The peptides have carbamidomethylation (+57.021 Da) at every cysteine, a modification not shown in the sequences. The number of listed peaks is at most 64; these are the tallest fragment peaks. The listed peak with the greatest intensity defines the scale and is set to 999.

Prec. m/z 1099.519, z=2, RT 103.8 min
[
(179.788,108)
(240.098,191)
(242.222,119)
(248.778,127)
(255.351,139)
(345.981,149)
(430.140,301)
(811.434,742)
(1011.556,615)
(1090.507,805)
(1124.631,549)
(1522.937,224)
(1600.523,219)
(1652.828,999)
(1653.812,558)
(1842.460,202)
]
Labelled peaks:
811.434 y7+
1011.556 y9+
1124.631 y10+
1652.828 y15+
240.098 b2-NH3+
1090.507 precursor-H2O++
430.140 internal-PGCD
First choice: QQECPGCDVLSLGTYTTIR
Match confidence: uncertain
Close rivals: -
Precursor neutral mass: 2197.023 Da

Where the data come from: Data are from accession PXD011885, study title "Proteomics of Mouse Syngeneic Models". organism=Mus musculus. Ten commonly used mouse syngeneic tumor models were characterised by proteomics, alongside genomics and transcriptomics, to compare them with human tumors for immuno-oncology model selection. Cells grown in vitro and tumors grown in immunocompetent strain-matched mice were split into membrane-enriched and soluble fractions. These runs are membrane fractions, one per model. Sample details: strain: CT26; tumor type: colorectal cancer; extract: membrane-enriched fraction. Proteins were cut into peptides with trypsin. Acquisition: HCD on Q Exactive.